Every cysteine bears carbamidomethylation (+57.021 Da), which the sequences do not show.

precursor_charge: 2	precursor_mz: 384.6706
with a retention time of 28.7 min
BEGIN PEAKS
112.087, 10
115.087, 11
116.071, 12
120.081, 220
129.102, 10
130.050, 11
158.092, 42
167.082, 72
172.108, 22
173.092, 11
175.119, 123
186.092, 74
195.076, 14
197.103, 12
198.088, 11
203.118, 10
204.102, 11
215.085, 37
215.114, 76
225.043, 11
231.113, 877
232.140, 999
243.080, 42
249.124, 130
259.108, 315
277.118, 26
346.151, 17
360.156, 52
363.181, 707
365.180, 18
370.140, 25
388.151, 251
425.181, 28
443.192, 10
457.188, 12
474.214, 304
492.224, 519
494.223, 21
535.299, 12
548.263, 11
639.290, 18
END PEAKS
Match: EFEMGR
How sure: 0.99
Mods: none | Calculated mass: 767.3272 Da | Precursor error: -0.8 ppm | Bonds covered: 5 of 5 | Taxon: Homo sapiens | Precursor neutral mass: 767.327 Da | Order taken from the database: none
Fragment ions: 112.09 -> imm(R-NH3), 120.08 -> imm(F), 158.09 -> y1-NH3, 175.12 -> y1, 215.11 -> y2-NH3, 232.14 -> y2, 249.12 -> a2, 259.11 -> b2-H2O, 277.12 -> b2, 346.15 -> y3-NH3, 363.18 -> y3, 388.15 -> b3-H2O, 474.21 -> y4-H2O, 492.22 -> y4, 639.29 -> y5

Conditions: The sample originates from Homo sapiens. Enzyme used for proteolysis: trypsin. Fragmentation | HCD.